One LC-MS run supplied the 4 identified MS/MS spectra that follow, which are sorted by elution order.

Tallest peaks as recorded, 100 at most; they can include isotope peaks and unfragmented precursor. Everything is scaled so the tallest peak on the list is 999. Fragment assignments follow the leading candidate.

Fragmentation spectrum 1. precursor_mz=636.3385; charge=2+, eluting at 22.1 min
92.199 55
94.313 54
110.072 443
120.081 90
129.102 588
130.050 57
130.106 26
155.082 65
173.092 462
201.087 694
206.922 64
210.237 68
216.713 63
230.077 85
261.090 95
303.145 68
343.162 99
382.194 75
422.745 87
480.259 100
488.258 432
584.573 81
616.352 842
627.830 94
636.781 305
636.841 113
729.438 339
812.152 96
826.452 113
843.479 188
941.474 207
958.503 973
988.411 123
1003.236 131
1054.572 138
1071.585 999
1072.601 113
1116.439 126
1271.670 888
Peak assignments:
488.258 y4+
616.352 y5+
729.438 y6+
843.479 y7+
958.503 y8+
1071.585 y9+
201.087 b2+
826.452 y7-NH3+
941.474 y8-NH3+
1054.572 y9-NH3+
173.092 a2+
627.830 prec-NH3++
1271.670 prec+
230.077 internal-DN
343.162 internal-IDN
Proposed sequence: AEIDNIKNQRA
Match confidence: confident, 99%

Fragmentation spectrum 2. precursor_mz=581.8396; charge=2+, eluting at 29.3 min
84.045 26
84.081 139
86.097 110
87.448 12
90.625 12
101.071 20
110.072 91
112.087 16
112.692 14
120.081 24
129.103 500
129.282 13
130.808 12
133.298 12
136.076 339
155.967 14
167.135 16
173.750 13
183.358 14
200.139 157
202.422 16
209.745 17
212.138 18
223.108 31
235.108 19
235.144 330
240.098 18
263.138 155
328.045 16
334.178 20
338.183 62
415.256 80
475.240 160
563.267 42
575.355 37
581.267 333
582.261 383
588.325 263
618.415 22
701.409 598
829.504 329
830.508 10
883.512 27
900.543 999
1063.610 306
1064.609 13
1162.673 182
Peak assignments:
338.183 y2+
475.240 y3+
588.325 y4+
701.409 y5+
829.504 y6+
415.256 y6++
900.543 y7+
1063.610 y8+
263.138 b2+
334.178 b3+
575.355 b5+
883.512 y7-NH3+
235.144 a2+
1162.673 prec+
200.139 internal-AK
235.108 internal-YA
84.081 immonium K-NH3
86.097 immonium L/I
110.072 immonium H
112.087 immonium R-NH3
136.076 immonium Y
830.508 y6+ isotope
1064.609 y8+ isotope
Proposed sequence: VYAKLLHRY
Match confidence: confident, 99%

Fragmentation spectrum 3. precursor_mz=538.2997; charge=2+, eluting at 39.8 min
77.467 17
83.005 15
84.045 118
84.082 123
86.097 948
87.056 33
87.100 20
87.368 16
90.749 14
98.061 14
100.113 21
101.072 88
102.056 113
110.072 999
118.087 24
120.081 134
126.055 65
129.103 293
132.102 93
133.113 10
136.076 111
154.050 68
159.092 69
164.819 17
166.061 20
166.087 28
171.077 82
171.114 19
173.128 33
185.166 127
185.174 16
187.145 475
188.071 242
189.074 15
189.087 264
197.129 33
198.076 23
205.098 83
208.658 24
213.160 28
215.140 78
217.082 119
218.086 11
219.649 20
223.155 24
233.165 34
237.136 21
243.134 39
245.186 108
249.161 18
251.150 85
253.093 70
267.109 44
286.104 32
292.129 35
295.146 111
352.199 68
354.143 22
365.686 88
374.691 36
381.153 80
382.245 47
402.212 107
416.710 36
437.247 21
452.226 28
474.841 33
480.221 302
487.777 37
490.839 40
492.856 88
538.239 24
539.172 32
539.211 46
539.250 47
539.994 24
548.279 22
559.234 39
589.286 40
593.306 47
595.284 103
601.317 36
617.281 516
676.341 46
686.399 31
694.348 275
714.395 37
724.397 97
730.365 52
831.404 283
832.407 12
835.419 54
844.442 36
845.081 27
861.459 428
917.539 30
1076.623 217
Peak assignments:
132.102 y1+
245.186 y2+
382.245 y3+
724.397 y6+
861.459 y7+
487.777 y8++
215.140 b2+
352.199 b3+
595.284 b5+
694.348 b6+
831.404 b7+
197.129 b2-H2O+
676.341 b6-H2O+
187.145 a2+
223.155 internal-LH-CO
237.136 internal-VH
251.150 internal-LH
253.093 internal-HD
381.153 internal-HDQ
480.221 internal-HDQV
84.045 immonium Q-NH3
86.097 immonium L/I
101.072 immonium Q
110.072 immonium H
87.100 immonium L/I isotope
832.407 b7+ isotope
Proposed sequence: TLHDQVHLL
Match confidence: confident, 99%

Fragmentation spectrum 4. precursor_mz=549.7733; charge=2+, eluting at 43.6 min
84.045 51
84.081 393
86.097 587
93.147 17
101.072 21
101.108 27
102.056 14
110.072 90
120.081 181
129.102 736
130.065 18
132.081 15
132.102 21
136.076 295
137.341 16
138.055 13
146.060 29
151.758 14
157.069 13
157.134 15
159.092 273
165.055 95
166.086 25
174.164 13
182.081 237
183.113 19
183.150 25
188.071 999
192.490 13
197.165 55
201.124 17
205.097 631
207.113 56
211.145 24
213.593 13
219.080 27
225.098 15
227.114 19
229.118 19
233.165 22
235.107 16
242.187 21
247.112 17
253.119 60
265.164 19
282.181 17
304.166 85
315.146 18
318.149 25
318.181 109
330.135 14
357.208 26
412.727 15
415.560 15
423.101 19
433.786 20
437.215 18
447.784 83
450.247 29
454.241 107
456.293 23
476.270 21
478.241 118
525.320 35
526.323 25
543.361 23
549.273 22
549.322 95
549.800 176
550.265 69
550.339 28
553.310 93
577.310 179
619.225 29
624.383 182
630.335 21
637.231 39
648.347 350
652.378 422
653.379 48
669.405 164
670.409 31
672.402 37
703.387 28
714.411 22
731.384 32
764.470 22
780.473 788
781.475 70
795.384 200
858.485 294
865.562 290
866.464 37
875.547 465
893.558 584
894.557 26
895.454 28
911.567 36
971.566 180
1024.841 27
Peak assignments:
205.097 y1+
304.166 y2+
225.098 b2+
478.241 b5+
577.310 b6+
648.347 b7+
795.384 b8+
630.335 b7-H2O+
731.384 b8-CH4SO+
450.247 a5+
110.072 immonium H
159.092 immonium W
Proposed sequence: HSGPVVAM[+15.9949]VW
Match confidence: confident, 99%

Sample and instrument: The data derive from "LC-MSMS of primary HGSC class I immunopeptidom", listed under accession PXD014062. Sample source (organism): Homo sapiens. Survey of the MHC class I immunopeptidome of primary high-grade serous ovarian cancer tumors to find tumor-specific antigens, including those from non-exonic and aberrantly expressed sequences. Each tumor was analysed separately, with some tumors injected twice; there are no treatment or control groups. Tumor homogenized in CHAPS lysis buffer; MHC class I peptides immunoprecipitated with W6/32 antibody beads, dried; nano-LC C18 56-min gradient on Q Exactive HF, data-dependent top-20 MS/MS. Sample conditions: material: ovarian tumor tissue; clinical group: high-grade serous ovarian carcinoma; extract: MHC class I immunoprecipitated peptides (W6/32). Sample preparation did not include digestion with a protease. Instrument = Q Exactive HF.